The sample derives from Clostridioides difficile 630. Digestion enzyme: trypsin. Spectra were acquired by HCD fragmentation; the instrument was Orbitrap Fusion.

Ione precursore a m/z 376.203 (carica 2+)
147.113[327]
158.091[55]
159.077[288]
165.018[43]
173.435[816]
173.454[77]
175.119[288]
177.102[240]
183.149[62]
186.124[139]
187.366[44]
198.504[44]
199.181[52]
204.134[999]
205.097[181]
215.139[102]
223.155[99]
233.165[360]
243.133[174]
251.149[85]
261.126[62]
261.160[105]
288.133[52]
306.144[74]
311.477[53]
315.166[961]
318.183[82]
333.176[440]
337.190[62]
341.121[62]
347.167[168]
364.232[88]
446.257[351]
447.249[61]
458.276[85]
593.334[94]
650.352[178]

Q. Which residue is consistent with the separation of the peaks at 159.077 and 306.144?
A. Gap 147.067: phenylalanine (F), residue mass 147.068.

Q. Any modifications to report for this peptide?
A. No modification to report.

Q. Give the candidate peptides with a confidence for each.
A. TGFIEGK (99%)

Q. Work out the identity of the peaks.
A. 147.113 y1, 159.077 b2, 177.102 internal GF-CO, 186.124 y2-H2O, 204.134 y2, 205.097 internal GF, 215.139 internal IE-CO, 233.165 internal FI-CO, 243.133 internal IE, 261.160 internal FI, 288.133 b3-H2O, 306.144 b3, 315.166 y3-H2O, 318.183 internal GFI, 333.176 y3, 446.257 y4, 593.334 y5, 650.352 y6